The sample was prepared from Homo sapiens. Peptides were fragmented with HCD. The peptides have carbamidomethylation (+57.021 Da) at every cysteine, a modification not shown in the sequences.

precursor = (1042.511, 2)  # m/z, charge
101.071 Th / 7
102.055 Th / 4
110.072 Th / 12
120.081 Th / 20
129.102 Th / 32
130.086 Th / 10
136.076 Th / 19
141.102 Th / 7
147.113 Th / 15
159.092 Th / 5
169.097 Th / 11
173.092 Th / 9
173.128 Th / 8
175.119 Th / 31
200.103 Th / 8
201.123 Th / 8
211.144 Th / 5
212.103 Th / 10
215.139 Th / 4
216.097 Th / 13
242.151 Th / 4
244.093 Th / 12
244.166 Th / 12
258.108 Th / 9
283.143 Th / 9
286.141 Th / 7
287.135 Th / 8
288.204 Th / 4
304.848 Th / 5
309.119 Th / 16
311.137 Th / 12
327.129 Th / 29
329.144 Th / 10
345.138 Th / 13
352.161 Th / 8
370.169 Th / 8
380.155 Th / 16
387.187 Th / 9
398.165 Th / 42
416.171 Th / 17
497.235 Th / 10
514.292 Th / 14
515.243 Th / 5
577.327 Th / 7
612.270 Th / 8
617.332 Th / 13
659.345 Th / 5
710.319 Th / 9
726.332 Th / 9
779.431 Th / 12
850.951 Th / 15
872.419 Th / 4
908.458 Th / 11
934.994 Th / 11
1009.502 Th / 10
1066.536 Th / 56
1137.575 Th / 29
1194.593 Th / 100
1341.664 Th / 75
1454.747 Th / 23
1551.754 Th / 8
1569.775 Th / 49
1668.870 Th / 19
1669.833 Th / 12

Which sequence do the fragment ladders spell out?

In neutral form, the 2+ precursor at m/z 1042.511 has a mass of 2083.007 Da.

y series (read from the C-terminus; start 19.018, water plus a proton):
y1 175.119: +156.101 = R
y2 288.204: +113.085 = L/I
y ion 577.327: +289.123 = a gap (residues unknown)
y ion 779.431: +202.104 = a gap consistent with T + T
y ion 908.458: +129.027 = E
y ion 1009.502: +101.044 = T
y ion 1066.536: +57.034 = G
y ion 1137.575: +71.039 = A
y ion 1194.593: +57.018 = G
y ion 1341.664: +147.071 = F
y ion 1454.747: +113.083 = L/I
y ion 1569.775: +115.028 = D
Delta mass, final y ion to intact peptide (MH+): 514.24 = a gap (residues unknown)

b ions: N-terminus first, starting mass one proton (1.007):
b2 244.093: +243.086 = a gap (could be D + Q, or E + N, or G + W, in either order)
b3 345.138: +101.045 = T
b4 416.171: +71.033 = A
b5 515.243: +99.072 = V

Sequence with mass gaps: <gap 243.086>TAVDLFGAGTE<gap 202.104><gap 289.123>LR. Read L as L or I.

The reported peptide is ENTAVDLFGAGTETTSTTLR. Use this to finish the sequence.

243.086 = EN (calculated 243.086)
202.104 = TT (calculated 202.095)
289.123 = STT (calculated 289.127)
Its calculated mass is 2083.007 Da, and the precursor gives 2083.007.

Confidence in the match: confident, 99%
Peaks accounted for:
ion	m/z
a1	102.055
imm(F)	120.081
int(TA)	173.092
y1	175.119
int(TL)	215.139
a2	216.097
b2	244.093
int(AVD)	286.141
int(NTA)	287.135
y2	288.204
b3-H2O	327.129
b3	345.138
int(TAVD)	387.187
b4-H2O	398.165
b4	416.171
b5-H2O	497.235
b5	515.243
y5	577.327
b6-H2O	612.270
b7-NH3	726.332
y7	779.431
b8-H2O	872.419
y8	908.458
y9	1009.502
y10	1066.536
y11	1137.575
y12	1194.593
y13	1341.664
y14	1454.747
y15-H2O	1551.754
y15	1569.775
y16	1668.870